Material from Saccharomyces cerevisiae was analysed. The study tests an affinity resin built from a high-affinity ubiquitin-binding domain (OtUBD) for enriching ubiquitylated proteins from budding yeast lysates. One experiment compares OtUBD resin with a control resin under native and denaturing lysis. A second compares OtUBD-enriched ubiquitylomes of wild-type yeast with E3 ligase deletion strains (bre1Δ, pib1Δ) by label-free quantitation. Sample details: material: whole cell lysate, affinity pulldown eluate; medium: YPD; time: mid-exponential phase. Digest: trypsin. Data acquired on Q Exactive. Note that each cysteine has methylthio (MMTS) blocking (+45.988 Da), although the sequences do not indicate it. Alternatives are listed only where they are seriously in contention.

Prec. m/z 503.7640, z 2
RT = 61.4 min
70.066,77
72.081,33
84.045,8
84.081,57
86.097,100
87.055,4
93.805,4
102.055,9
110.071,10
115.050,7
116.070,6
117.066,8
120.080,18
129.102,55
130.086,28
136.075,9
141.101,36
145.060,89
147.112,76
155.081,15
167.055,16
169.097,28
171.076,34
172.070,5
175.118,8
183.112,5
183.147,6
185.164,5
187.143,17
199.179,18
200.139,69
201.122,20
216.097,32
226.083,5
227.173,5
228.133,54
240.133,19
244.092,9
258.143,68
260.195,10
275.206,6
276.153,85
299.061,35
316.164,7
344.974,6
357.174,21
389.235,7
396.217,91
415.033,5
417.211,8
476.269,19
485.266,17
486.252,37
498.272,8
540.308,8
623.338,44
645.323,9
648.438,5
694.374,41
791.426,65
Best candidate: SGAPAFTVEK
Est. probability: 99%
Modifications: none
Chemical formula: C45H71N11O15
Precursor error: +0.3 ppm
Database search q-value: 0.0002
Order not fixed by the main ion series: S1-G2, T7-V8
Marked peaks: imm P (70.066), imm V (72.081), imm E-H2O (84.045), imm K-NH3 (84.081), imm E (102.055), a2 (117.066), imm F (120.080), y1-H2O (129.102), y1-NH3 (130.086), AP-CO internal (141.101), b2 (145.060), y1 (147.112), AP internal (169.097), TV-H2O internal (183.112), TV internal (201.122), b3 (216.097), APA internal (240.133), y2-H2O (258.143), y2 (276.153), PAF internal (316.164), y7^2 (396.217), PAFT internal (417.211), y4 (476.269), y5 (623.338), PAFTVE internal (645.323), y6 (694.374), y7 (791.426)